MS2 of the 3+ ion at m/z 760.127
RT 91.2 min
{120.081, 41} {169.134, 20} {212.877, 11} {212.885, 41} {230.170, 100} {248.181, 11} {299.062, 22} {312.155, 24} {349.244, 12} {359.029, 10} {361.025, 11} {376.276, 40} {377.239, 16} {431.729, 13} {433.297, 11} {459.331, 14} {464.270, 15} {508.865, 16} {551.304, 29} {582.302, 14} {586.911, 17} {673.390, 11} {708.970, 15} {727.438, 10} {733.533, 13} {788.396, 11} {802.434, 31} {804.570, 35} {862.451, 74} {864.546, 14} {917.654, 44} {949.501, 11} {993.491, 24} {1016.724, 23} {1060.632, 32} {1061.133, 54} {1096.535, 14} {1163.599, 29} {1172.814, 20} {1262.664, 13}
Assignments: 376.276 = y1; 733.533 = y2; 804.570 = y3; 917.654 = y4; 459.331 = y4²⁺; 1016.724 = y5; 508.865 = y5²⁺; 1172.814 = y7; 586.911 = y7²⁺; 708.970 = y9²⁺; 864.546 = y12²⁺; 377.239 = b1; 464.270 = b2; 551.304 = b3; 862.451 = b6; 993.491 = b7; 1163.599 = b9; 1262.664 = b10; 349.244 = a1; 312.155 = int. PVD; 120.081 = immonium F; 230.170 = intact tag
Rank 1: (+229.16)-FSSPVDMLGVVLAK(+229.16)K(+229.16)
Match confidence: confident, 99%
Competing matches: none
Mods: a TMT 6/10/11-plex tag on the N-terminus, a TMT 6/10/11-plex tag on K14 and a TMT 6/10/11-plex tag on K15
Calculated monoisotopic mass: 2277.3739 Da
Share of listed intensity explained: 65%
Backbone bonds with an ion: 12 of 14
Protein match: Nebulin (NEB, F6U1P4)
Organism: Equus caballus
Neutral mass: 2277.359 Da
Order not fixed by the main ion series: P4-D6

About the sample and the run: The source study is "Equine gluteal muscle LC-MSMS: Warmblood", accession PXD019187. The analysed material came from Equus caballus. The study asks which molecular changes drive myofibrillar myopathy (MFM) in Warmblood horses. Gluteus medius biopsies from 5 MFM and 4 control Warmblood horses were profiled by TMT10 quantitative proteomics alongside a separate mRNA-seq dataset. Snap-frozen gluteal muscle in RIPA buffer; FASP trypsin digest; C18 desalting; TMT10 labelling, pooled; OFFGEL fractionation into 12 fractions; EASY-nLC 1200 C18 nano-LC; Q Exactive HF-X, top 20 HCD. Conditions of this sample: strain: Warmblood; material: gluteus medius muscle; mixed groups: myofibrillar myopathy and control horses in one TMT10 set; extract: RIPA buffer protein extract, tryptic peptides. The protease used was trypsin.